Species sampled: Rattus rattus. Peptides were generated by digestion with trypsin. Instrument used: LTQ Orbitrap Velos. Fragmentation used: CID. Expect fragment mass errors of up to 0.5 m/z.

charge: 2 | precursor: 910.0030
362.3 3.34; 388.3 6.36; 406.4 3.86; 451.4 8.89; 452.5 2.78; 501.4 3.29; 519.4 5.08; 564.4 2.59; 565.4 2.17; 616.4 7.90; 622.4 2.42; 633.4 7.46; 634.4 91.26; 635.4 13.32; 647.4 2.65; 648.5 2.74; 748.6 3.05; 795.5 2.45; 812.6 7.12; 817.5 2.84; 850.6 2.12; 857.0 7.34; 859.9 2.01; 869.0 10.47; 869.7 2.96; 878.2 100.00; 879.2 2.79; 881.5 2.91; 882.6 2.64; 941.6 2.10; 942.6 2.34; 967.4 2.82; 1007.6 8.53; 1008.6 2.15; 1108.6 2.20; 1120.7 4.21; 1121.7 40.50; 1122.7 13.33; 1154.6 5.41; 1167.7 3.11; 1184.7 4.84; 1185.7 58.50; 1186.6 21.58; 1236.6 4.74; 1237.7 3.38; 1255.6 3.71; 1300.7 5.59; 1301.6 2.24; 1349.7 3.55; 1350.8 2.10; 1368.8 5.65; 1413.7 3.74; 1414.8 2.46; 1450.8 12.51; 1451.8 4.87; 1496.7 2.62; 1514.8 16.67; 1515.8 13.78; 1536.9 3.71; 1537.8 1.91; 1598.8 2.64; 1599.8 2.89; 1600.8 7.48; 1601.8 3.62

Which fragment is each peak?
- y1 +K[+304.2054], 451.4
- y2 +L, 564.4
- y4 +TM[+15.9949], 812.6
- y5 +E, 941.6
- y7 +PF, 1185.7
- y8 +D, 1300.7
- y9 +L, 1413.7
- b1 +[+304.2054]-T, 406.4
- b2 +L, 519.4
- b3 +D, 634.4
- b6 +PFE, 1007.6
- b7 +T, 1108.6
- b8 +M[+15.9949], 1255.6
- b9 +L, 1368.8
- y4-NH3, 795.5
- y7-H2O, 1167.7
- b2-H2O, 501.4
- b3-H2O, 616.4
- a5, 850.6
- y1 13C, 452.5
- b3 13C, 635.4
- b6 13C, 1008.6
- y7 13C, 1186.6
- y8 13C, 1301.6
- y9 13C, 1414.8

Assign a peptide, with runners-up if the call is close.
[+304.2054]-TLDPFETM[+15.9949]LK[+304.2054]
Confidence: strong, 90%

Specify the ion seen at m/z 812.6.
At m/z 812.6 the ion is y4, which denotes the last 4 residues (TMLK), charge 1+.

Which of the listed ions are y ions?
y1, y2, y4, y5, y7, y8 and y9.

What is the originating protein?
Cytochrome P450 20A1 (Cyp20a1, Q6P7D4, Rattus norvegicus), residues 96 to 105.

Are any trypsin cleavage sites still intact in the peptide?
Zero missed sites.